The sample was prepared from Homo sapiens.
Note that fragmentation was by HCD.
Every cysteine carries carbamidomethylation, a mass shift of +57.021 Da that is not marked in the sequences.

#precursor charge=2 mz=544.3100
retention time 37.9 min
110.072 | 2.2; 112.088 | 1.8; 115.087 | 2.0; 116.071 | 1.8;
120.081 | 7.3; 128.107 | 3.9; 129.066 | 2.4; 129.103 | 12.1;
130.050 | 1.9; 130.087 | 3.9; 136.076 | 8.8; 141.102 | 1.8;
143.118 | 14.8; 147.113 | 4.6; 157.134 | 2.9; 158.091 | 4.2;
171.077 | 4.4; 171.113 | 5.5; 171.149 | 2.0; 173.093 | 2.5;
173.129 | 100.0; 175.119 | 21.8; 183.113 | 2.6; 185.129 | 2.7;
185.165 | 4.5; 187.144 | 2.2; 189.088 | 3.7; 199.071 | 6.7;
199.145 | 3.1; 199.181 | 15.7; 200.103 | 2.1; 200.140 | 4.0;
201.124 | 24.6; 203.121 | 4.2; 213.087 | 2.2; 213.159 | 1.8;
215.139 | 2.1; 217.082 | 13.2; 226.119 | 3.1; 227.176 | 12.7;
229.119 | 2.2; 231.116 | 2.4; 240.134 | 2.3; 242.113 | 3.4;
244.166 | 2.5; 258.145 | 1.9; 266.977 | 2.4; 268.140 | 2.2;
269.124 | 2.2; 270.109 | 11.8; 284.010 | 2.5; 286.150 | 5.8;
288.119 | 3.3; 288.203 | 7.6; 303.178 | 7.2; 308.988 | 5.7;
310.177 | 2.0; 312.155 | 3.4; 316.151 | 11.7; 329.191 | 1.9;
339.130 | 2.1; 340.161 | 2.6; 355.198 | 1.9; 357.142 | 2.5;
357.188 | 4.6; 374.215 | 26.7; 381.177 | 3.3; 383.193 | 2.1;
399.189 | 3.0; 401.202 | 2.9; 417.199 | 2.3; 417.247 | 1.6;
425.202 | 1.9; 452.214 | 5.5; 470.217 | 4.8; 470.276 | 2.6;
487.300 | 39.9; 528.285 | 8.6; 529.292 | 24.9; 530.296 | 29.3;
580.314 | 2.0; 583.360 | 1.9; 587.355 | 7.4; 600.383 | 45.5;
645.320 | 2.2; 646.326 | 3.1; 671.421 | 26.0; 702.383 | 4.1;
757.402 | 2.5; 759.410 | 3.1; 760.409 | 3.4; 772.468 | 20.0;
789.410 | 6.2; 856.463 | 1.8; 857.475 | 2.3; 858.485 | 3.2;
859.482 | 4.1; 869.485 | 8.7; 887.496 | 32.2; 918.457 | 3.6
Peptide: SLDTAILAQR
ID confidence: high, 99%
Modifications: none
Chemical formula: C46H82N14O16
Calculated monoisotopic mass: 1086.6033 Da
Cleavages seen: 8 of 9
Neutral mass: 1086.605 Da
Annotation: 175.119 (y1+), 303.178 (y2+), 374.215 (y3+), 487.300 (y4+), 600.383 (y5+), 671.421 (y6+), 772.468 (y7+), 887.496 (y8+), 201.124 (b2+), 316.151 (b3+), 417.199 (b4+), 158.091 (y1-NH3+), 286.150 (y2-NH3+), 357.188 (y3-NH3+), 470.276 (y4-NH3+), 583.360 (y5-NH3+), 869.485 (y8-H2O+), 183.113 (b2-H2O+), 399.189 (b4-H2O+), 173.129 (a2+), 157.134 (int AI-CO), 173.093 (int TA), 185.129 (int AI), 189.088 (int DT-CO), 199.071 (int DT-H2O), 199.181 (int IL-CO), 200.103 (int AQ), 217.082 (int DT), 227.176 (int IL), 229.119 (int LD), 270.109 (int DTA-H2O), 288.119 (int DTA), 401.202 (int LDTA), 112.088 (imm. R-NH3)